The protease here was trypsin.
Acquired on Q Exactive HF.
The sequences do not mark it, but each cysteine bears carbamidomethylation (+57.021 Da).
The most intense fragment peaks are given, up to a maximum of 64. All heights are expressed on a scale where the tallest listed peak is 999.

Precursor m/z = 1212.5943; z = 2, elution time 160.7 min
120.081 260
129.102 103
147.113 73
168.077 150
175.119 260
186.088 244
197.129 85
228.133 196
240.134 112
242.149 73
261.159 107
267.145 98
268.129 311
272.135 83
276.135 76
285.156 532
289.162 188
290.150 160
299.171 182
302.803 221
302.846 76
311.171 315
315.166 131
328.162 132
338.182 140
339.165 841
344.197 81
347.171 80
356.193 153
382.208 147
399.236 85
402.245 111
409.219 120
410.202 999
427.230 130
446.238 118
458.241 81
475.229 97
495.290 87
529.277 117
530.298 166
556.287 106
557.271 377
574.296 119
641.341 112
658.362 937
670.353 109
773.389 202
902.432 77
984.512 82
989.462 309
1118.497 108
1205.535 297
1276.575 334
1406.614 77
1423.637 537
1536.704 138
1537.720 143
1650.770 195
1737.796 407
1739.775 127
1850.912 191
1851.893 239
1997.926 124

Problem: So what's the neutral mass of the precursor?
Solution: It is 2423.174 Da, since (m/z − 1.00728) × 2 gives that value.

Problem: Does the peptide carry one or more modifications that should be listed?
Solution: Modifications to report: none.

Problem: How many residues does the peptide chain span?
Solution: The peptide is 22 residues long.

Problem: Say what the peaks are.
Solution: y(1) +R (175.119) | y(2) +N (289.162) | y(3) +I (402.245) | y(4) +Q (530.298) | y(5) +Q (658.362) | y(6) +D (773.389) | y(7) +E (902.432) | y(8) +S (989.462) | y(9) +E (1118.497) | y(10) +S (1205.535) | y(11) +A (1276.575) | y(12) +F (1423.637) | y(14) +NI (1650.770) | y(15) +S (1737.796) | b(2) +QG (186.088) | b(3) +V (285.156) | b(4) +A (356.193) | b(5) +A (427.230) | b(6) +F (574.296) | y(2)-NH3 (272.135) | y(5)-NH3 (641.341) | y(12)-NH3 (1406.614) | b(2)-H2O (168.077) | b(3)-H2O (267.145) | b(3)-NH3 (268.129) | b(4)-H2O (338.182) | b(4)-NH3 (339.165) | b(5)-H2O (409.219) | b(5)-NH3 (410.202) | b(6)-H2O (556.287) | b(6)-NH3 (557.271) | b(7)-NH3 (670.353) | b(10)-NH3 (984.512) | a(5) (399.236) | internal-NI (228.133) | internal-QI (242.149) | internal-FI (261.159) | internal-AAF (290.150) | internal-GVAA (299.171) | internal-ISN (315.166) | internal-NIFA (446.238) | immonium F (120.081)

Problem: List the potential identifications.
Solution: QGVAAFISNIFASESEDQQINR
How sure: 99%

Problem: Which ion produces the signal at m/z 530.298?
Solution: The signal at m/z 530.298 is annotated y(4): the last 4 residues (QINR), charge 1+.

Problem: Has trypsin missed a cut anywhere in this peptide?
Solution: No missed cleavages.

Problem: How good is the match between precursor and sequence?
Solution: We calculate m/z 1212.5931, so the error is +1.0 ppm.